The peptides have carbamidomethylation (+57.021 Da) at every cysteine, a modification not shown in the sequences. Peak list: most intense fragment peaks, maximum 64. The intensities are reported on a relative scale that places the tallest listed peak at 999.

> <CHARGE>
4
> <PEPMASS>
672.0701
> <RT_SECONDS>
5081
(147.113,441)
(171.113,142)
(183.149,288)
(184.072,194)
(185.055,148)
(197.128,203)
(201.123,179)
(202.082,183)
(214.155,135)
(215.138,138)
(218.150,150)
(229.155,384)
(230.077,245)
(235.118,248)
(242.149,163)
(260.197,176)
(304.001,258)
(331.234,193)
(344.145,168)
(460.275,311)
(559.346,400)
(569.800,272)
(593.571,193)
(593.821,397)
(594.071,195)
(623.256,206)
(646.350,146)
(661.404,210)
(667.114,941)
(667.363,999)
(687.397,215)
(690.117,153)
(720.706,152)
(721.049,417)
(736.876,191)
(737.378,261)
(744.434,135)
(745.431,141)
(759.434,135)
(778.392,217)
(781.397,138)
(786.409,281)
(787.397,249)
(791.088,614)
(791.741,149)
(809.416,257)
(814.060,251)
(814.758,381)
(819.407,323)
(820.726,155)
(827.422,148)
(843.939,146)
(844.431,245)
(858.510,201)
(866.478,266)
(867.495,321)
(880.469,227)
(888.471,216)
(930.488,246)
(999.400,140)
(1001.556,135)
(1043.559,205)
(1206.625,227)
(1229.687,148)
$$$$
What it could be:
  NDPHLCDFIETHYLNEQVEAIK 99%
Mods: only the fixed ones
Chemical formula: C118H177N31O39S
Explained intensity: 22%
Cleavages seen: 10 of 21
Measured neutral mass: 2684.251 Da
Stretches of unproven order: N1-D2, P3-F8, E10-L14, N15-E16
Fragment matches: 147.113 y1, 260.197 y2, 331.234 y3, 460.275 y4, 559.346 y5, 687.397 y6, 930.488 y8, 787.397 y13 2+, 843.939 y14 2+, 819.407 y20 3+, 230.077 b2, 999.400 b8, 778.392 y13-H2O 2+, 202.082 a2
Likely co-fragmented peptide: DDILEILDDRK/2 at m/z 672.85, with 344.145 b3, 646.350 y5, 759.434 y6, 1001.556 y8

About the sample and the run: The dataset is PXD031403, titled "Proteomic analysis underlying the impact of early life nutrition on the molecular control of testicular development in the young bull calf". The sample was obtained from Bos taurus. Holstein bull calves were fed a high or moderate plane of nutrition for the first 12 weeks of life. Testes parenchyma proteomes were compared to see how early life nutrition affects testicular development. Testis tissue homogenized, digested with PreOmics iST kit; label-free DDA on Q Exactive HF-X with M-Class UPLC, C18 column, 85 min gradient. The sample: material: testes parenchyma. Enzyme: trypsin. Acquired with HCD fragmentation.